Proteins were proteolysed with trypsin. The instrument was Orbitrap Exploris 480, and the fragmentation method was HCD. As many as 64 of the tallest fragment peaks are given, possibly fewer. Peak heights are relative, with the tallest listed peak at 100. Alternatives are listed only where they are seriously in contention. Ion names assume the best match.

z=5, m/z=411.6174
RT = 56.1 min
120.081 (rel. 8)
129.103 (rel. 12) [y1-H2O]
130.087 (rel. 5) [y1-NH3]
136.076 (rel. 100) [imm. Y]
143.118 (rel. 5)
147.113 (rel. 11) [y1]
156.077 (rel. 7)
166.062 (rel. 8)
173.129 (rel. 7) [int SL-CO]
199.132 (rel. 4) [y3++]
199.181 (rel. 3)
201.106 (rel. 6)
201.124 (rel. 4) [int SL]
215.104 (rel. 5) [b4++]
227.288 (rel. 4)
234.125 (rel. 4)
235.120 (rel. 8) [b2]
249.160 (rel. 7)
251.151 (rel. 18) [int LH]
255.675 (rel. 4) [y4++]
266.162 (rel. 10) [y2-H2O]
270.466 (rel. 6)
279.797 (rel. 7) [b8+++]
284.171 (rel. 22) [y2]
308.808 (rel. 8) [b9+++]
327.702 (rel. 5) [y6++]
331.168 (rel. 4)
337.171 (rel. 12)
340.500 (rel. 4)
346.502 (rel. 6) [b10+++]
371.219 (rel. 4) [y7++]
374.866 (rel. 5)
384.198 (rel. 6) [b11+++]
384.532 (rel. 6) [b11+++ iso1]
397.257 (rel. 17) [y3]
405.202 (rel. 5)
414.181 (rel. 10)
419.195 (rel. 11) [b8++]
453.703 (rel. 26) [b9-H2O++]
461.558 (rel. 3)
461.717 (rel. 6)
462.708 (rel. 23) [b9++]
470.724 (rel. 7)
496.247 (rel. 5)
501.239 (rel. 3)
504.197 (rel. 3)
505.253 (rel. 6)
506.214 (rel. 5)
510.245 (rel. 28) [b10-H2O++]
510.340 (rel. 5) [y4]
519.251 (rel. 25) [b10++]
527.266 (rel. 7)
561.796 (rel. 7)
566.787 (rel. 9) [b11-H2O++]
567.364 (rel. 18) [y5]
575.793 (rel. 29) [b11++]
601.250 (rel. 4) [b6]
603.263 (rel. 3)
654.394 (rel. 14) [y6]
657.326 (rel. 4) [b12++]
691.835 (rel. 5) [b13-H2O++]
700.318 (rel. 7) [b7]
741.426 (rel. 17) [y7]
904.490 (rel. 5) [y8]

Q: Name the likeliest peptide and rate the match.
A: PHGHGDVHSLLYSSGLLHK, probability 99%

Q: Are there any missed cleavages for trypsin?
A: Missed cleavages: none.